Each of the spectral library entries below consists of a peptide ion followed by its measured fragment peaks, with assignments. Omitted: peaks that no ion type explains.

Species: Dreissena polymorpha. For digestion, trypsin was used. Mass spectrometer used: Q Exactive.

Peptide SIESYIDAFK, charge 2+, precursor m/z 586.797
84.04 (Intensität 3) = immonium E-18
84.08 (Intensität 6) = immonium K-17
86.10 (Intensität 37) = immonium L/I
102.06 (Intensität 4) = immonium E
120.08 (Intensität 8) = immonium F
129.10 (Intensität 10) = y1-18
130.09 (Intensität 4) = y1-17
136.08 (Intensität 14) = immonium Y
147.11 (Intensität 7) = y1
173.13 (Intensität 100) = a2
201.12 (Intensität 21) = b2
215.14 (Intensität 3) = int IE-28
243.13 (Intensität 2) = int IE
251.10 (Intensität 2) = int SY
294.18 (Intensität 7) = y2
300.15 (Intensität 2) = int IDA
362.13 (Intensität 3) = int ESY-18
365.22 (Intensität 9) = y3
380.15 (Intensität 2) = int ESY
392.18 (Intensität 3) = int YID
447.22 (Intensität 2) = int IDAF
480.25 (Intensität 11) = y4
593.33 (Intensität 7) = y5
756.39 (Intensität 4) = y6
843.43 (Intensität 10) = y7
954.46 (Intensität 5) = y8-18
972.47 (Intensität 16) = y8
Match confidence: high